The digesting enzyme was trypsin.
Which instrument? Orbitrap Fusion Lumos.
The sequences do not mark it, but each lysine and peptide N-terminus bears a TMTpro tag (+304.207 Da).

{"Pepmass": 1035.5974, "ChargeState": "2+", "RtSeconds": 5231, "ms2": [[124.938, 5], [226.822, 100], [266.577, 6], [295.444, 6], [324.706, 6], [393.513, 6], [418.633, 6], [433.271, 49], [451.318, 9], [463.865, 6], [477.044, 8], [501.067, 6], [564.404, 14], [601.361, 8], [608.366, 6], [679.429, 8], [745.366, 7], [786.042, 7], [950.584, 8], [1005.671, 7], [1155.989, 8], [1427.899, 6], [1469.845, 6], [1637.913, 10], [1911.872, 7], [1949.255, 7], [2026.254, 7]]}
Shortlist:
1. QPAWGYISALDLK (99%)
Chemical formula: C85[13C]14H154N18[15N]4O25
Bonds covered: 6 of 12
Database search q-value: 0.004
Precursor neutral mass: 2069.180 Da
Order taken from the database: P2-A3, W4-I7, S8-L10
Ion assignments: y1 451.318; y2 564.404; y3 679.429; y6 950.584; y10 1469.845; y12 1637.913; b1 433.271; b3 601.361